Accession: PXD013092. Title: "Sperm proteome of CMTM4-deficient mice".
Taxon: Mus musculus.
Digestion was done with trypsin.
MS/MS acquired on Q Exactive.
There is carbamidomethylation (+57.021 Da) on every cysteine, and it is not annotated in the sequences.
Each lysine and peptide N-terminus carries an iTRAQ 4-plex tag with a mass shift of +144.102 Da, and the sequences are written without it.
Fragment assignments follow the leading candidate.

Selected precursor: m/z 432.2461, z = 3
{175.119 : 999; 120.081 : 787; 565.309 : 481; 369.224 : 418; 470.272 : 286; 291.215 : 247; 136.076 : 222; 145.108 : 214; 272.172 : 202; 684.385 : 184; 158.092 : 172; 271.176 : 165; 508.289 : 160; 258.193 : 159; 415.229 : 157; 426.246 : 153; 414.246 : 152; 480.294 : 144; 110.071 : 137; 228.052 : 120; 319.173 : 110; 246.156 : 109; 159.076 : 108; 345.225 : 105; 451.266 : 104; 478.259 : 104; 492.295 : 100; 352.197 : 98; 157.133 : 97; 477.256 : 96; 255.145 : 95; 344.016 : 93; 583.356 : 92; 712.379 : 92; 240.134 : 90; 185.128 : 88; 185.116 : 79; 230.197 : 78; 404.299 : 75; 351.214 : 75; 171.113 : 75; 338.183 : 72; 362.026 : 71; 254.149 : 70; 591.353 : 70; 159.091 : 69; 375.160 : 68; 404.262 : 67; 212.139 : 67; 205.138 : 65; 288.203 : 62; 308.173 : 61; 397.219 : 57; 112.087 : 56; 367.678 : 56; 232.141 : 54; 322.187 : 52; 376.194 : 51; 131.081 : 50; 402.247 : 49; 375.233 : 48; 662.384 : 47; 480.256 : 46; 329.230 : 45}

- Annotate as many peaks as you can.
  175.119 (y1+) | 120.081 (F immonium) | 565.309 (b4+) | 369.224 (y3+) | 470.272 (y4+) | 136.076 (Y immonium) | 145.108 (whole tag) | 272.172 (y2+) | 684.385 (a5+) | 158.092 (y1-NH3+) | 508.289 (b3+) | 258.193 (b1+) | 426.246 (parent-H2O+++) | 480.294 (a3+) | 345.225 (b2+) | 352.197 (y3-NH3+) | 255.145 (y2-NH3+) | 583.356 (y5+) | 712.379 (b5+) | 185.116 (y3++) | 230.197 (a1+) | 351.214 (y3-H2O+) | 112.087 (R-NH3 immonium)

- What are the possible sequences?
  LSYGFLTPPR, very high

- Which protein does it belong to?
  Ectonucleotide pyrophosphatase/phosphodiesterase family member 1 (Enpp1, P06802), residues 716 to 725.